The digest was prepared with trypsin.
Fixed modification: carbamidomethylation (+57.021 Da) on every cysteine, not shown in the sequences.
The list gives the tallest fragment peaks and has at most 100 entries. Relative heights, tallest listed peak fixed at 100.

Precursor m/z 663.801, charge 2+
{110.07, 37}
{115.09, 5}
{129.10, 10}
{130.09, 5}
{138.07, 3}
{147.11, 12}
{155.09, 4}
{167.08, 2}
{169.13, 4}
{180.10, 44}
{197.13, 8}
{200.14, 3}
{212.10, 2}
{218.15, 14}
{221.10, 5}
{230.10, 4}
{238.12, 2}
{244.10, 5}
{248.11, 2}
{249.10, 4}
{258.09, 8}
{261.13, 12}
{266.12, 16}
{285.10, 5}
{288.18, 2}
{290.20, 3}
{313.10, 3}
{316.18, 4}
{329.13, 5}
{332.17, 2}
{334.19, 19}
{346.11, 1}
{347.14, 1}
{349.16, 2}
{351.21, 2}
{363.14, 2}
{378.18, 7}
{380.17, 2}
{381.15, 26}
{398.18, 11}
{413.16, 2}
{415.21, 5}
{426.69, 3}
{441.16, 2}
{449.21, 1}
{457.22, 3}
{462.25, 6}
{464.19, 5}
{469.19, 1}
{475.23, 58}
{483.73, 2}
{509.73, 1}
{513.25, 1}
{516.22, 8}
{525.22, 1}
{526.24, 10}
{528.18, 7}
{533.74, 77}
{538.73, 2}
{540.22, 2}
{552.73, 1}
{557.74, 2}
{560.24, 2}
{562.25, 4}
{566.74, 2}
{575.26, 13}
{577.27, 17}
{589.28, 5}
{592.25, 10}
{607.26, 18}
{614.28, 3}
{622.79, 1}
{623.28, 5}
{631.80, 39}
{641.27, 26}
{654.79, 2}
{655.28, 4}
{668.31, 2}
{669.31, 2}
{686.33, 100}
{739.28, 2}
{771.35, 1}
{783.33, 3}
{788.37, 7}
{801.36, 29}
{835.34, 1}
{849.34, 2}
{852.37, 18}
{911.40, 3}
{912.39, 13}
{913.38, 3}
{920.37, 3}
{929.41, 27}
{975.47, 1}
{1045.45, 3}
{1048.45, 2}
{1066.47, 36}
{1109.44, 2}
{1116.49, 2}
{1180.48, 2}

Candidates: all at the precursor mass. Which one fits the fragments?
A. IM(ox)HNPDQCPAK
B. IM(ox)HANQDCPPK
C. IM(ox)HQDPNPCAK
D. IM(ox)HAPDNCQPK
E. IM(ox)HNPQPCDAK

(C)
The b and y ions that match come to 13 for A, 8 for B, 19 for C, 8 for D and 10 for E.

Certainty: confident, 99%
Marked peaks:
ion	m/z
immonium H	110.07
y(1)-H2O	129.10
y(1)-NH3	130.09
y(1)	147.11
b(2)-CH4SO	197.13
y(2)-H2O	200.14
int PN	212.10
y(2)	218.15
int PC-CO	230.10
int PC	258.09
b(2)	261.13
int HQ	266.12
int M(ox)H	285.10
int PCA	329.13
b(3)-CH4SO	334.19
y(3)	378.18
b(3)-H2O	380.17
int HQD	381.15
b(3)	398.18
int M(ox)HQ	413.16
b(7)²⁺	426.69
y(4)-H2O	457.22
b(4)-CH4SO	462.25
int PNPC	469.19
y(4)	475.23
b(4)	526.24
int M(ox)HQD	528.18
y(9)²⁺	533.74
int PNPCA	540.22
y(10)-CH4SO²⁺	575.26
b(5)-CH4SO	577.27
y(5)	589.28
y(10)²⁺	607.26
p-CH4SO²⁺	631.80
b(5)	641.27
p-H2O²⁺	654.79
p-NH3²⁺	655.28
y(6)	686.33
b(7)-CH4SO	788.37
y(7)	801.36
b(7)-NH3	835.34
b(7)	852.37
y(8)-H2O	911.40
y(8)-NH3	912.39
y(8)	929.41
b(9)-CH4SO	1045.45
y(9)-H2O	1048.45
y(9)	1066.47
b(9)	1109.44
b(10)-CH4SO	1116.49
b(10)	1180.48